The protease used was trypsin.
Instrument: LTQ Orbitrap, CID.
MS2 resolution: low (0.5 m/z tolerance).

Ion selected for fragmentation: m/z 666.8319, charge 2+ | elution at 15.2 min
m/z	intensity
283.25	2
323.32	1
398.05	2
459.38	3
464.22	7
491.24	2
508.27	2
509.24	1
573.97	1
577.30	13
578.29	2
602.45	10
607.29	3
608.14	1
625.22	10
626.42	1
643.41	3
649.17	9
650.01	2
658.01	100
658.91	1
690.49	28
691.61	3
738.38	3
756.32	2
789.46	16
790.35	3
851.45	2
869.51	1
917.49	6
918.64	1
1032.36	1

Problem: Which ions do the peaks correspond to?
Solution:
m/z 464.22: y3
m/z 577.30: y4
m/z 690.49: y5
m/z 789.46: y6
m/z 917.49: y7
m/z 459.38: y7++
m/z 602.45: y10++
m/z 643.41: b6
m/z 756.32: b7
m/z 869.51: b8
m/z 398.05: b4-H2O
m/z 625.22: b6-H2O
m/z 738.38: b7-H2O
m/z 851.45: b8-H2O
m/z 658.01: parent-H2O++
m/z 578.29: y4 13C
m/z 691.61: y5 13C
m/z 790.35: y6 13C
m/z 918.64: y7 13C

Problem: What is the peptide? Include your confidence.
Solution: EGNDKVILC[+57.0215]ER
Conf.: 99%

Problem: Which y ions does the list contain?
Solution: y3, y4, y5, y6, y7 and y10.

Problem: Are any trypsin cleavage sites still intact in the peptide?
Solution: 1, namely after K5.

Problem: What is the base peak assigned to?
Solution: That peak, m/z 658.01, is parent-H2O++: the whole peptide after loss of water.

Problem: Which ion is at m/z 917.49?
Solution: m/z: 917.49 | Ion: y7 | Description: the last 7 residues (KVILCER), charge 1+